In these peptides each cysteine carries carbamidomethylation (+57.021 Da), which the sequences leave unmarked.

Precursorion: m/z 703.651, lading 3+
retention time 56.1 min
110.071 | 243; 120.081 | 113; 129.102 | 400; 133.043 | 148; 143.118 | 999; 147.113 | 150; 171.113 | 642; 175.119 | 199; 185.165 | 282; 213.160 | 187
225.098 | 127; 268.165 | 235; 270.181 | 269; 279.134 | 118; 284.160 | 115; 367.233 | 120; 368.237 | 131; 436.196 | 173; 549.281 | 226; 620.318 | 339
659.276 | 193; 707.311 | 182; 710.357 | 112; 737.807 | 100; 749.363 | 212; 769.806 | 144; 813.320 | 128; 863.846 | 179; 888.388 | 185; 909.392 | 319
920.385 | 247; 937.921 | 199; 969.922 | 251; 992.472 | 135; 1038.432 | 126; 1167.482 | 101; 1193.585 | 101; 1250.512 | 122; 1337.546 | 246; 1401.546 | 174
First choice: AVVLTSHSM[Oxidation]EECEALCTR, probability 0.99
Modifications: oxidation on M9; Molecular formula: C84H141N25O32S3; Bond coverage: 14 of 17; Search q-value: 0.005; Organism: Bos taurus; Measured neutral mass: 2107.931 Da; Order not fixed by the main ion series: A1-V2, S8-M9, C16-T17
What each peak is:
110.071 | 243 immonium H; 120.081 | 113 ?; 129.102 | 400 ?; 133.043 | 148 immonium C(cam); 143.118 | 999 a2; 147.113 | 150 ?; 171.113 | 642 b2; 175.119 | 199 y1; 185.165 | 282 internal VL-CO; 213.160 | 187 internal VL
225.098 | 127 internal SH; 268.165 | 235 ?; 270.181 | 269 b3; 279.134 | 118 ?; 284.160 | 115 ?; 367.233 | 120 ?; 368.237 | 131 ?; 436.196 | 173 y3; 549.281 | 226 y4; 620.318 | 339 y5
659.276 | 193 ?; 707.311 | 182 ?; 710.357 | 112 ?; 737.807 | 100 y12-CH4SO²⁺; 749.363 | 212 y6; 769.806 | 144 y12²⁺; 813.320 | 128 y13²⁺; 863.846 | 179 y14²⁺; 888.388 | 185 y15-CH4SO²⁺; 909.392 | 319 y7
920.385 | 247 y15²⁺; 937.921 | 199 y16-CH4SO²⁺; 969.922 | 251 y16²⁺; 992.472 | 135 ?; 1038.432 | 126 y8; 1167.482 | 101 y9; 1193.585 | 101 ?; 1250.512 | 122 y10-CH4SO; 1337.546 | 246 y11-CH4SO; 1401.546 | 174 y11

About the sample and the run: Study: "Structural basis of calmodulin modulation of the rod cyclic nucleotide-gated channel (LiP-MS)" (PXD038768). Taxon: Bos taurus. Recorded for this sample: material: rod outer segment membranes. The sample was digested using trypsin. The instrument was Orbitrap Exploris 480, and the fragmentation method was HCD.